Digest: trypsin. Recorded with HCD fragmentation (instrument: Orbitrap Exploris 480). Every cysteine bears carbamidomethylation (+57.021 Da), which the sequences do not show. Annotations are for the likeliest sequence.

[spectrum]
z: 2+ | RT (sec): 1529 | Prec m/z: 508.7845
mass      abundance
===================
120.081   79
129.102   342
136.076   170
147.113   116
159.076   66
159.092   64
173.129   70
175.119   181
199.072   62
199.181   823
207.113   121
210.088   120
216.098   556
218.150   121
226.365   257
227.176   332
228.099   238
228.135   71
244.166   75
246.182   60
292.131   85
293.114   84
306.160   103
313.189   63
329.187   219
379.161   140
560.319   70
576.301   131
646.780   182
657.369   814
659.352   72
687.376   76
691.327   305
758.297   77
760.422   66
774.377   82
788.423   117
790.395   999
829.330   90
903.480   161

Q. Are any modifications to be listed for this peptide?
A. No, none to report.

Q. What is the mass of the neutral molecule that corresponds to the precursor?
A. With 1.00728 as the proton mass, (m/z − 1.00728) × 2 = 1015.554 Da.

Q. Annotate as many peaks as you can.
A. y1 (147.11); y2 (246.18); y5 (576.30); y6 (691.33); y7 (790.40); y8 (903.48); b2 (227.18); y1-H2O (129.10); a2 (199.18)

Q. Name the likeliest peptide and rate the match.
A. IIVDESNVK (0.99)

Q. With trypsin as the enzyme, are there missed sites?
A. No missed cleavages.

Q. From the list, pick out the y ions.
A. y1, y2, y5, y6, y7 and y8.